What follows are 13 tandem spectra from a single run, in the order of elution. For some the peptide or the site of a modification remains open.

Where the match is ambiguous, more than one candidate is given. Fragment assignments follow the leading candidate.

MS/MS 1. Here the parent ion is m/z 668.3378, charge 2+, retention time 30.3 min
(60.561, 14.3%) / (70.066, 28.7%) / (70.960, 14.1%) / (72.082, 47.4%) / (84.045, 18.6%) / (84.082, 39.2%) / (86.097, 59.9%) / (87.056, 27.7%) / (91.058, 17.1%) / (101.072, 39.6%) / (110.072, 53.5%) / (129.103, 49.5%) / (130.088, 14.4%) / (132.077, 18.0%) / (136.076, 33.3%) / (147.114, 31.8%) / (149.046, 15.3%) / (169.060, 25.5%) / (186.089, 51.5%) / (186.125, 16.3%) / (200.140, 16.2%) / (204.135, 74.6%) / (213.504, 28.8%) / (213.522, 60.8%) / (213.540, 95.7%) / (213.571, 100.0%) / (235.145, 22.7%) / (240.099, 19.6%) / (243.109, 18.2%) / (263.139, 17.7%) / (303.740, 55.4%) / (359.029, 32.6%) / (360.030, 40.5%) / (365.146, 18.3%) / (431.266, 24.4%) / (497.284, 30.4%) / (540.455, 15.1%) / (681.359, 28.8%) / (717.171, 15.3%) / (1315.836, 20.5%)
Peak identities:
y(1): 147.11
y(2): 204.14
y(4): 431.27
y(6): 681.36
b(2): 186.09
y(1)-H2O: 129.10
y(1)-NH3: 130.09
y(2)-H2O: 186.13
b(2)-NH3: 169.06
SYN internal: 365.15
imm V: 72.08
imm Q-NH3: 84.05
imm K-NH3: 84.08
imm L/I: 86.10
imm N: 87.06
imm Q: 101.07
imm Y: 136.08
Top candidate: ANNQQVSYNIGK [0.85]

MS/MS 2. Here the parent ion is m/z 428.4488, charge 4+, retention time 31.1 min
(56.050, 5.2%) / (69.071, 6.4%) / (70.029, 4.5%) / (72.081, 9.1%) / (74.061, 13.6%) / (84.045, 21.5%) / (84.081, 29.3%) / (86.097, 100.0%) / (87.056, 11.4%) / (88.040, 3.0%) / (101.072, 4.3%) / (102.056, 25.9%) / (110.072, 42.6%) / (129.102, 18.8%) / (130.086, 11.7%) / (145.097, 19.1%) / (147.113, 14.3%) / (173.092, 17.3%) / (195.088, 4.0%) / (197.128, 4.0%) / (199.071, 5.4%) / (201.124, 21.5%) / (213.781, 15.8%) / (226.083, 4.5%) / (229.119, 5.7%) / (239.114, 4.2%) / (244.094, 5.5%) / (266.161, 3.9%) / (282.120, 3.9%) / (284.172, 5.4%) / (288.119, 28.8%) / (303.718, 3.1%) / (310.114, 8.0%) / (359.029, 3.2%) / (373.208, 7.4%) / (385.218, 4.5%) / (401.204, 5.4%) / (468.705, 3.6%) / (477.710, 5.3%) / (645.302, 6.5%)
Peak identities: no ion series assigned
Top candidate: not identified

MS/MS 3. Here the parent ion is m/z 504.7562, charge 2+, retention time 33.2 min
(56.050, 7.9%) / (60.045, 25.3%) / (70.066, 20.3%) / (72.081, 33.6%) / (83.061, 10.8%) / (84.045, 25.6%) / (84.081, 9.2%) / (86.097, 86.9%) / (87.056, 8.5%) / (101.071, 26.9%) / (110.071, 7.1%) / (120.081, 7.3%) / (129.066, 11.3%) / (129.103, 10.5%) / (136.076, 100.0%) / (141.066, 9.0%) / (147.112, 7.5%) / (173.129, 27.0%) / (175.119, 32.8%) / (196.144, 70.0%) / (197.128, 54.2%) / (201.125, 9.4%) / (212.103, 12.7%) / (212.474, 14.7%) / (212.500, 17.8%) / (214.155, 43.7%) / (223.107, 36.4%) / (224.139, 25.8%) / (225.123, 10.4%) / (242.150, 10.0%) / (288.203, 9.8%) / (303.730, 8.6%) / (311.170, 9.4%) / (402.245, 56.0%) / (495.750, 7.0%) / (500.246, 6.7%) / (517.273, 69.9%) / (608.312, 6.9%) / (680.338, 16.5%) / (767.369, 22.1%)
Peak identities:
y(1): 147.11
y(6): 680.34
y(7): 767.37
b(2): 242.15
y(1)-H2O: 129.10
b(2)-H2O: 224.14
b(2)-NH3: 225.12
b(3)-H2O: 311.17
a(2): 214.16
prec-H2O^2: 495.75
imm S: 60.05
imm Q-NH3: 84.05
imm K-NH3: 84.08
imm L/I: 86.10
imm Q: 101.07
Top candidate: LQSGDITM[Oxidation]K [0.45]

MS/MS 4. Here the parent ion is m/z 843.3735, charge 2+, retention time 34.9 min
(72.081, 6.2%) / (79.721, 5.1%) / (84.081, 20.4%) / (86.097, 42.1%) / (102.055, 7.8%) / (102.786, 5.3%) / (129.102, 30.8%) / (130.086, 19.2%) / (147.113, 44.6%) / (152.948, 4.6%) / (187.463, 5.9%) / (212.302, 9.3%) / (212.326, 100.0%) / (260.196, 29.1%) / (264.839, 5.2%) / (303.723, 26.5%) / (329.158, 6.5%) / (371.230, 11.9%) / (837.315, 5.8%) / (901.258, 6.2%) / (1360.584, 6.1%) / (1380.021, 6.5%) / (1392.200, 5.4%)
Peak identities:
y(1): 147.11
y(2): 260.20
b(3): 329.16
y(1)-H2O: 129.10
y(1)-NH3: 130.09
y(3)-H2O: 371.23
imm K-NH3: 84.08
imm L/I: 86.10
imm E: 102.06
Top candidate: GRDYEQFDGNDELK [0.60]

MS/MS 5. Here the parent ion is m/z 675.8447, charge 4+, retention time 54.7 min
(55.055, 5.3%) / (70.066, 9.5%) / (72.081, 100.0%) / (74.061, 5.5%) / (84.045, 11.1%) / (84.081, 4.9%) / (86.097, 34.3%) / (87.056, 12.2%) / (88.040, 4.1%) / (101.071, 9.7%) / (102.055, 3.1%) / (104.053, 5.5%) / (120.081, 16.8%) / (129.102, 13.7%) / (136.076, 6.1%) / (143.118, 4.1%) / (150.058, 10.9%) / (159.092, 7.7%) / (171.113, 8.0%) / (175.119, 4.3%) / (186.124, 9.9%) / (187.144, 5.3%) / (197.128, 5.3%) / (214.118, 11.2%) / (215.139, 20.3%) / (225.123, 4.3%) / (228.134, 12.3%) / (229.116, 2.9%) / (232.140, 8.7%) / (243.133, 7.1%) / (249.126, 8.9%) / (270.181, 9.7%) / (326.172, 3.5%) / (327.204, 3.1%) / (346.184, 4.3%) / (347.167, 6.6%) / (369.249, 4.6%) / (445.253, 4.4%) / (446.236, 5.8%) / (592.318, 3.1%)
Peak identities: no ion series assigned
Top candidate: no reliable match

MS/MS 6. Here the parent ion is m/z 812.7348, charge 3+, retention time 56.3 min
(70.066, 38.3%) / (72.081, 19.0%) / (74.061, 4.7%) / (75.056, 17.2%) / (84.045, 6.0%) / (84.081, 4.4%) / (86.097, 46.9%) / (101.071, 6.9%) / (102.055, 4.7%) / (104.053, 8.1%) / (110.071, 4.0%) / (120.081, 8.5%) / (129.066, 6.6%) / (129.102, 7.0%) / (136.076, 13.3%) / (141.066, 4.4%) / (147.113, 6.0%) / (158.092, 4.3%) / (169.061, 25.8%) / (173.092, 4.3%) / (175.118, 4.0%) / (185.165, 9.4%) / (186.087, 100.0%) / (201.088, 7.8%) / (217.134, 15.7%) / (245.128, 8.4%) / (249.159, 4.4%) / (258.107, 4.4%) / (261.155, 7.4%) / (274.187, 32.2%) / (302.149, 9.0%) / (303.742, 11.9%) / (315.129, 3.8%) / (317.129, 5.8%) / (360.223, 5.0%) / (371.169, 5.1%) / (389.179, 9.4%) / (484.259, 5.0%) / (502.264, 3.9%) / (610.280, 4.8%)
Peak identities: no ion series assigned
Top candidate: unassigned

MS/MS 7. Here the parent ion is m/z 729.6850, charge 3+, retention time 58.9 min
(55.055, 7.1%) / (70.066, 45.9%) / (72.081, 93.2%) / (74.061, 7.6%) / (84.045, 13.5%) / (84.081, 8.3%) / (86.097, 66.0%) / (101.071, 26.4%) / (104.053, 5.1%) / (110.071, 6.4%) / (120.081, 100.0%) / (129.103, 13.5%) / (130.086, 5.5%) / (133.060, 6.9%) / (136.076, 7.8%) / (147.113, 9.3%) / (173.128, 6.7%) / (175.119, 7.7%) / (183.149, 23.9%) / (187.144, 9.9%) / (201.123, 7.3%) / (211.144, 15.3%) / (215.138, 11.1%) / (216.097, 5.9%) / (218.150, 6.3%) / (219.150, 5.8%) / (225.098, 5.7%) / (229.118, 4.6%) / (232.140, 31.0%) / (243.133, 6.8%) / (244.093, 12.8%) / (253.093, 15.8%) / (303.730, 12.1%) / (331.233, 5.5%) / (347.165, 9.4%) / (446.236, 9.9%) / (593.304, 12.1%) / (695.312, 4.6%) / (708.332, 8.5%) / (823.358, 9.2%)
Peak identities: no ion series assigned
Top candidate: unassigned

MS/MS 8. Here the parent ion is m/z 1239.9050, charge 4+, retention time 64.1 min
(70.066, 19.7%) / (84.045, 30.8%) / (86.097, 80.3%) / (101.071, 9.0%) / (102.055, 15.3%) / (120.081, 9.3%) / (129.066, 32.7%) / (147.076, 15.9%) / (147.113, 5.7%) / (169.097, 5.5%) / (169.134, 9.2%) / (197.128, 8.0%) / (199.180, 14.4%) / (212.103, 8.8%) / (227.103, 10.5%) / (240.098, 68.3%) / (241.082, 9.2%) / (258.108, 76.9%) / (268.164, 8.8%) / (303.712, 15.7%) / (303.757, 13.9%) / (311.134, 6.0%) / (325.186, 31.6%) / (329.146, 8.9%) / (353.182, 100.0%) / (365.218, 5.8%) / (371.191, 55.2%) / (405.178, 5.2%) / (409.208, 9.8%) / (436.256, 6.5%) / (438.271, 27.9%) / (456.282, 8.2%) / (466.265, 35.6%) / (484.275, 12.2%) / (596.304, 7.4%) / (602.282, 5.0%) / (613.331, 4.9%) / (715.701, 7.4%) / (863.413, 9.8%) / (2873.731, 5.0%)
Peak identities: no ion series assigned
Top candidate: unidentified

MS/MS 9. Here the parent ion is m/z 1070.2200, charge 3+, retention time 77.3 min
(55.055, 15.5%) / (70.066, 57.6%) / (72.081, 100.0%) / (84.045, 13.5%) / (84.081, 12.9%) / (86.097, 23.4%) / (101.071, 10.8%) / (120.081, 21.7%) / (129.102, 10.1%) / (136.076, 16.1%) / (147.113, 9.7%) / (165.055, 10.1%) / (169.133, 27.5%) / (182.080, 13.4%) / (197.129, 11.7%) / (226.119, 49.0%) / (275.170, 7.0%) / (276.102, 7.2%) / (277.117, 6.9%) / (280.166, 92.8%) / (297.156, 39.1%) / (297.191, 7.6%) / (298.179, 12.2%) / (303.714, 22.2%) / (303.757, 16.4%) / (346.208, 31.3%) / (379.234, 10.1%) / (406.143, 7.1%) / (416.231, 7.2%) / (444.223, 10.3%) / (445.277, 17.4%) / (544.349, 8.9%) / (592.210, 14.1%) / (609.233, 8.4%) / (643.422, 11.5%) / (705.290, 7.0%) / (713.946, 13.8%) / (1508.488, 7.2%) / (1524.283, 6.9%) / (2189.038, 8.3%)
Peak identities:
y(1): 147.11
y(2): 275.17
y(3): 346.21
y(4): 445.28
y(5): 544.35
y(6): 643.42
b(2): 276.10
b(5): 609.23
y(1)-H2O: 129.10
b(3)-NH3: 406.14
b(5)-NH3: 592.21
b(6)-NH3: 705.29
a(1): 101.07
PV-CO internal: 169.13
PV internal: 197.13
QP internal: 226.12
FE internal: 277.12
PVT-H2O internal: 280.17
PQA internal: 297.16
PVT internal: 298.18
PQAF internal: 444.22
imm P: 70.07
imm V: 72.08
imm E-H2O: 84.05
imm K-NH3: 84.08
imm L/I: 86.10
imm F: 120.08
Top candidate: QM[Oxidation]FADIFEQPVTVPQAFESGALAAVVVAQK isolated at M+1 [0.90]

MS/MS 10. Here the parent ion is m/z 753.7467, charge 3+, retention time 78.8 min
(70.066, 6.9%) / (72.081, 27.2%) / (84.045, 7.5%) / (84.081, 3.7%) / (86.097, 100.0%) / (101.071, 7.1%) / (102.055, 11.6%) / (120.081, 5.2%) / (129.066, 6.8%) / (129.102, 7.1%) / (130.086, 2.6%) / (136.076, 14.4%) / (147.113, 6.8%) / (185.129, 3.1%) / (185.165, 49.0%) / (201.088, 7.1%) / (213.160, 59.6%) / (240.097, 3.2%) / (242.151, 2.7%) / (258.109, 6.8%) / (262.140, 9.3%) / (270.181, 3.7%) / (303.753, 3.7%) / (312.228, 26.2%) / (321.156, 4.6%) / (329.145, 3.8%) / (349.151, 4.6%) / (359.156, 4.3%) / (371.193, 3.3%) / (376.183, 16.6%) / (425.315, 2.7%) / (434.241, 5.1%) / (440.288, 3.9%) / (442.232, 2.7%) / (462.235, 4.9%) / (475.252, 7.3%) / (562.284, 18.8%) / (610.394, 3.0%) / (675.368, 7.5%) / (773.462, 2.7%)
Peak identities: no ion series assigned
Top candidate: no reliable match

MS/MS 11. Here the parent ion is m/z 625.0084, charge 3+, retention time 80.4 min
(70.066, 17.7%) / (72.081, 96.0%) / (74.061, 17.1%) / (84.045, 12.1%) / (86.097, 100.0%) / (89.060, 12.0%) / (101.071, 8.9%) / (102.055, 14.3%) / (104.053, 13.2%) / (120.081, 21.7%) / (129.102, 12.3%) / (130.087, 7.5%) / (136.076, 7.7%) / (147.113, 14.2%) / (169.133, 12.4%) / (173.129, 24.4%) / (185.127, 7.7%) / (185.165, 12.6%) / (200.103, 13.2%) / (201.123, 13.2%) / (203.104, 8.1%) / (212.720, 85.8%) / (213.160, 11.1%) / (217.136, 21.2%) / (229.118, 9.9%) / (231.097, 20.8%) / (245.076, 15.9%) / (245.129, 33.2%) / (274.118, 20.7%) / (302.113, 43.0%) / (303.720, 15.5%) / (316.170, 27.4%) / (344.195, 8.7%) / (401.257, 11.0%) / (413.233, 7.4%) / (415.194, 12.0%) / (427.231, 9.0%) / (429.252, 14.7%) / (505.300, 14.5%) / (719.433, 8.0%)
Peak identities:
y(1): 147.11
y(1)^2: 74.06
y(5): 505.30
y(7): 719.43
b(2): 302.11
b(3): 415.19
y(1)-H2O: 129.10
y(1)-NH3: 130.09
a(2): 274.12
imm V: 72.08
imm Q-NH3: 84.05
imm L/I: 86.10
imm Q: 101.07
Top candidate: DWLAQLDVAAATLTTGVK [0.65]

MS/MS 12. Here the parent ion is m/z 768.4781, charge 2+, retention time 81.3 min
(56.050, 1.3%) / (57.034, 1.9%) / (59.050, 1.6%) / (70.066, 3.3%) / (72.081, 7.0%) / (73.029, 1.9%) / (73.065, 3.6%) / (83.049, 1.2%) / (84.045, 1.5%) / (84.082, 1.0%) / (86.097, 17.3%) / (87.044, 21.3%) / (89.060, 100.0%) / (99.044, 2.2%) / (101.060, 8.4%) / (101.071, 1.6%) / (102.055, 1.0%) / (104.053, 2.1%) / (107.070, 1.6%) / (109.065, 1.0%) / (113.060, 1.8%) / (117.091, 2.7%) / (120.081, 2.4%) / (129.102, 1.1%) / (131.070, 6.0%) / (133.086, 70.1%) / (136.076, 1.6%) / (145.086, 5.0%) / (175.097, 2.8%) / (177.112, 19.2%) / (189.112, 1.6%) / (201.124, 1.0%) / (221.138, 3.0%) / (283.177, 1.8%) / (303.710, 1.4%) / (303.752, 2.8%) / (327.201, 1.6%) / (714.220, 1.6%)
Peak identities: no ion series assigned
Top candidate: unassigned

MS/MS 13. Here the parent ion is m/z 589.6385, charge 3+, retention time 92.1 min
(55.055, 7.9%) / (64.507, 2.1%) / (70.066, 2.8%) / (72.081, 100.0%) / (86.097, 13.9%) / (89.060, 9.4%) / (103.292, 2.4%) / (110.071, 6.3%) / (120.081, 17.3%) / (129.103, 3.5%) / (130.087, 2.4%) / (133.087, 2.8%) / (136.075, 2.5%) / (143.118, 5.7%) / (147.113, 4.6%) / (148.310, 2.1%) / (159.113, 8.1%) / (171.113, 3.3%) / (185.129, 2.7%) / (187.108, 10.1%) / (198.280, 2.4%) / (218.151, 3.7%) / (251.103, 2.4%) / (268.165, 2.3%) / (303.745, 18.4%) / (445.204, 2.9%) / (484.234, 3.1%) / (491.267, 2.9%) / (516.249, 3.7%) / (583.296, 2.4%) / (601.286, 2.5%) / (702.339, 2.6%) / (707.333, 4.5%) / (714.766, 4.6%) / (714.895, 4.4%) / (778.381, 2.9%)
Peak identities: no ion series assigned
Top candidate: no peptide assigned

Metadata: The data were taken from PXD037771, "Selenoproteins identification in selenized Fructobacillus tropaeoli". Sampled organism(s): Fructobacillus tropaeoli. Conditions of this sample: strain: CRL 2034; material: cell-free extract; medium: MRSf; time: 24 h growth; extract: size-exclusion chromatography selenium peak fraction, trypsin digest. Digestion protease: trypsin. Peptides were fragmented with HCD and the spectra were recorded on Q Exactive HF.